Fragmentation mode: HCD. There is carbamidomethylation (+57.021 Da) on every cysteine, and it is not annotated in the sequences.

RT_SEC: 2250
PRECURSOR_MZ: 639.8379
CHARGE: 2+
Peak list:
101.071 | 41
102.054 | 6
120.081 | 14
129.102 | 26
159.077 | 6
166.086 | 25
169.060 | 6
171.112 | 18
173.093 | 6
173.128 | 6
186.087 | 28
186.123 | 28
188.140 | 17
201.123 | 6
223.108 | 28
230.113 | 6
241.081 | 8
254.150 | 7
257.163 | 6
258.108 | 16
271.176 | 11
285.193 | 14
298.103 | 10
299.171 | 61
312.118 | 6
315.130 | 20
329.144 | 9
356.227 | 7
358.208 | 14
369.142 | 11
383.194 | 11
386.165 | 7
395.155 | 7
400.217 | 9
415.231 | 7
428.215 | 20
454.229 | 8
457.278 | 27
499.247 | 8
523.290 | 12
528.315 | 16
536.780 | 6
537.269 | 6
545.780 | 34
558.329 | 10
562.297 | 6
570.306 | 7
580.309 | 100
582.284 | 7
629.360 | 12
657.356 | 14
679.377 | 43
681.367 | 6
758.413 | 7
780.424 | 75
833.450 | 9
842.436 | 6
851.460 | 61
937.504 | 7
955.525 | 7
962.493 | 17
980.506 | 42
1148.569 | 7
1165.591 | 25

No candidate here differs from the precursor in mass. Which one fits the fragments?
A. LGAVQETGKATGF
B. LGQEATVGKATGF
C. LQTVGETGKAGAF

LGQEATVGKATGF, candidate B.

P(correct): 99%
Marked peaks: [(166.086, "y1 +F"), (223.108, "y2 +G"), (523.290, "y5 +KAT"), (580.309, "y6 +G"), (679.377, "y7 +V"), (780.424, "y8 +T"), (851.460, "y9 +A"), (980.506, "y10 +E"), (1165.591, "y12 +GQ"), (171.112, "b2 +LG"), (299.171, "b3 +Q"), (428.215, "b4 +E"), (499.247, "b5 +A"), (955.525, "b10"), (562.297, "y6-H2O"), (833.450, "y9-H2O"), (962.493, "y10-H2O"), (545.780, "y11-H2O^2"), (1148.569, "y12-NH3"), (582.284, "b6-H2O"), (937.504, "b10-H2O"), (271.176, "a3"), (400.217, "a4"), (159.077, "internal TG"), (173.093, "internal AT"), (173.128, "internal TV-CO"), (186.087, "internal GQ"), (186.123, "internal GK"), (201.123, "internal TV"), (230.113, "internal ATG"), (258.108, "internal QE"), (285.193, "internal VGK"), (315.130, "internal GQE"), (329.144, "internal QEA"), (356.227, "internal VGKA"), (358.208, "internal GKAT"), (386.165, "internal GQEA"), (101.071, "imm(Q)"), (102.054, "imm(E)"), (120.081, "imm(F)")]